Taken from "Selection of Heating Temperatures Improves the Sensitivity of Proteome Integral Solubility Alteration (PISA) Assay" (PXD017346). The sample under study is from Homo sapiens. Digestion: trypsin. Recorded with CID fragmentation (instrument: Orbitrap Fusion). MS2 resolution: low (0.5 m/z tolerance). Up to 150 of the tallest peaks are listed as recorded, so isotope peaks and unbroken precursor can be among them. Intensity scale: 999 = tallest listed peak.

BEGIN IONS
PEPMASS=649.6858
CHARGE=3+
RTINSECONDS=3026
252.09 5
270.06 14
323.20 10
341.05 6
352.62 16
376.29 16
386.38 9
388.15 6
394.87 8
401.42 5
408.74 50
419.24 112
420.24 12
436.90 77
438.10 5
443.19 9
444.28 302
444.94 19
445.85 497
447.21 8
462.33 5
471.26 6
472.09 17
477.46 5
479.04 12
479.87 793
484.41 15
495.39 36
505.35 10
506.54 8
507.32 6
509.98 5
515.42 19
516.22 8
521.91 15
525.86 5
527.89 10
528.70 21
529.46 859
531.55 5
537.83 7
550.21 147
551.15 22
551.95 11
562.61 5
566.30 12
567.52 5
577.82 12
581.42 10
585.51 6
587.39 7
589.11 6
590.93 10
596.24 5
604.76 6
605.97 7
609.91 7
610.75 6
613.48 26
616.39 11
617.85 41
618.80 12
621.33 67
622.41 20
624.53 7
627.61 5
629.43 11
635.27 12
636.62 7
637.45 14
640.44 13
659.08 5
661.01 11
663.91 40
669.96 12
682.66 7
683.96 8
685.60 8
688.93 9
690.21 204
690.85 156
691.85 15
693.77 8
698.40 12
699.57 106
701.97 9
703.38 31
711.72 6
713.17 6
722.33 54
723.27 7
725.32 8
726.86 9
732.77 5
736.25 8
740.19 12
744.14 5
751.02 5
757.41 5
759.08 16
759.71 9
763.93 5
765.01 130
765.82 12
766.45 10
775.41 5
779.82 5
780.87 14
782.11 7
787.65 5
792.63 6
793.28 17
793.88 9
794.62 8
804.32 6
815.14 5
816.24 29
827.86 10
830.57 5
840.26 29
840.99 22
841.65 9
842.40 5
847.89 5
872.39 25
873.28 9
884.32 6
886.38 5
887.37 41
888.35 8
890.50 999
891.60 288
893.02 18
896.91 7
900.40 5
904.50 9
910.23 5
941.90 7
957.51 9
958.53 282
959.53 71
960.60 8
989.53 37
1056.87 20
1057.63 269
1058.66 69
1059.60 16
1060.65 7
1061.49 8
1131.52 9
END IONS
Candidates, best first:
1) [+229.1629]-MLNDIAAVPATAMPFR (prob. 99%)
Calculated mass: 1946.0321 Da
Intensity explained: 81%
Cleavages seen: 9 of 15
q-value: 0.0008
From protein: Fatty acid synthase (FASN, P49327)
Residues: 453-468
Organism: Homo sapiens
Neutral mass: 1946.036 Da
Termini: one end was not made by the enzyme
Peaks accounted for: b5^2+ (408.74), y3 (419.24), y3 M+1 (420.24), y8-H2O^2+ (436.90), b6^2+ (444.28), y8^2+ (445.85), b7^2+ (479.87), y9^2+ (495.39), b8^2+ (529.46), y4 (550.21), y4 M+1 (551.15), b10^2+ (613.48), y5 (621.33), y5 M+1 (622.41), b11^2+ (663.91), b12-H2O^2+ (690.21), b12^2+ (699.57), b4 (703.38), y6 (722.33), y6 M+1 (723.27), b13^2+ (765.01), y8-H2O (872.39), y8-H2O M+1 (873.28), y8 (890.50), y8 M+1 (891.60), b7 (958.53), b7 M+1 (959.53), y9 (989.53), b8 (1057.63), b8 M+1 (1058.66)